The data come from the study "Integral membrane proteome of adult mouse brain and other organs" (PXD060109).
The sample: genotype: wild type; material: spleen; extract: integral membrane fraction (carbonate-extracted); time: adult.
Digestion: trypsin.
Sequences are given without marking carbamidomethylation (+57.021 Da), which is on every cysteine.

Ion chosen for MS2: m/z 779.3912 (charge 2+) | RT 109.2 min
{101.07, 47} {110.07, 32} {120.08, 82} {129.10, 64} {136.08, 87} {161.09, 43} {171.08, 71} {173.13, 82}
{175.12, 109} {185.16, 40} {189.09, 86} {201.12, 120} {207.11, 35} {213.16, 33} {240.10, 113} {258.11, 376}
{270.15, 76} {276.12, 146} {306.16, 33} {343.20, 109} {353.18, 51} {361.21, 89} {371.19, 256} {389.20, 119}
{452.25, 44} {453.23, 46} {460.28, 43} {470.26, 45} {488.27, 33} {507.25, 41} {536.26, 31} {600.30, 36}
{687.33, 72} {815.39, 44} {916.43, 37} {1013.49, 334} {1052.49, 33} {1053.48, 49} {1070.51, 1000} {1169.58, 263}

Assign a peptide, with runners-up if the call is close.
TSSLVGPTQSFFMR
Confidence: very high

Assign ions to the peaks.
- y1+, 175.12
- y2+, 306.16
- y3+, 453.23
- y4+, 600.30
- y5+, 687.33
- y6+, 815.39
- y7+, 916.43
- y8+, 1013.49
- y8++, 507.25
- y9+, 1070.51
- y10+, 1169.58
- b2+, 189.09
- b3+, 276.12
- b4+, 389.20
- b5+, 488.27
- y9-H2O+, 1052.49
- y9-NH3+, 1053.48
- b2-H2O+, 171.08
- b3-H2O+, 258.11
- b4-H2O+, 371.19
- b5-H2O+, 470.26
- a2+, 161.09
- a4+, 361.21
- internal SL-CO, 173.13
- internal LV-CO, 185.16
- internal SL, 201.12
- internal LV, 213.16
- imm(Q), 101.07
- imm(F), 120.08